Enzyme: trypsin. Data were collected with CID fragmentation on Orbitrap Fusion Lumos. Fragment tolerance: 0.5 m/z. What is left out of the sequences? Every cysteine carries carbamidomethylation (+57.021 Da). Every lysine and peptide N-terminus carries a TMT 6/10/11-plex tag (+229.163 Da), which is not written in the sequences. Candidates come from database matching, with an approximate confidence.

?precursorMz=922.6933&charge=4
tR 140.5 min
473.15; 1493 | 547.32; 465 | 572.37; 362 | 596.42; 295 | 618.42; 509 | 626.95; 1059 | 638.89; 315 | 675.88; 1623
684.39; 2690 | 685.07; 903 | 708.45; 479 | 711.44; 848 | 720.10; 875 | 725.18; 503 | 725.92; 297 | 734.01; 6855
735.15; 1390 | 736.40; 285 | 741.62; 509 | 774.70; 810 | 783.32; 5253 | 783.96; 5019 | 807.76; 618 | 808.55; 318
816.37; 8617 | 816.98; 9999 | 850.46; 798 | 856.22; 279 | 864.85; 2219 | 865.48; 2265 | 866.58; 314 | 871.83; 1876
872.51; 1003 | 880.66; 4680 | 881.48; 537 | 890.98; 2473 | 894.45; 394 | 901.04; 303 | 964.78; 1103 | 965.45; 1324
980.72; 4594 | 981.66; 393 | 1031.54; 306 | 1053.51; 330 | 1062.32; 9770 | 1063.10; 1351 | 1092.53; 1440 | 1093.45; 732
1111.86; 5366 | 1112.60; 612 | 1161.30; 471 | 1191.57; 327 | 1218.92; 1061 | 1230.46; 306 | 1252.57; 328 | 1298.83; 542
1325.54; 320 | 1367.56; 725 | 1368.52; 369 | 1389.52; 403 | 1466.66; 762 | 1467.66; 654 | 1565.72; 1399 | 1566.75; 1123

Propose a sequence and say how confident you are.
{"INDYDNQCDVVYISQPITECHFENQK": "99%"}

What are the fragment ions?
572.37 b3 | 596.42 y7^2+ | 618.42 y3 | 626.95 b8^2+ | 684.39 b9^2+ | 711.44 y9^2+ | 734.01 b10^2+ | 741.62 y16^3+ | 774.70 y17^3+ | 783.32 b11^2+ | 816.37 y11^2+ | 850.46 b5 | 864.85 b12^2+ | 880.66 y12^2+ | 894.45 y5 | 980.72 y14^2+ | 1031.54 y6 | 1062.32 y15^2+ | 1092.53 b7 | 1093.45 b7 iso1 | 1111.86 y16^2+ | 1161.30 y17^2+ | 1191.57 y7 | 1218.92 y18^2+ | 1252.57 b8 | 1298.83 y19^2+ | 1367.56 b9 | 1368.52 b9 iso1 | 1466.66 b10 | 1467.66 b10 iso1 | 1565.72 b11 | 1566.75 b11 iso1

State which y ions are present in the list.
y3, y5, y6, y7, y9, y11, y12, y14, y15, y16, y17, y18 and y19.

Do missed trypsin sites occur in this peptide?
There are none.

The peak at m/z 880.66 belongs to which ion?
For m/z 880.66, the assignment is y12^2+: the last 12 residues (QPITECHFENQK), charge 2+.

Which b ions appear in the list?
b3, b5, b7, b8, b9, b10, b11 and b12.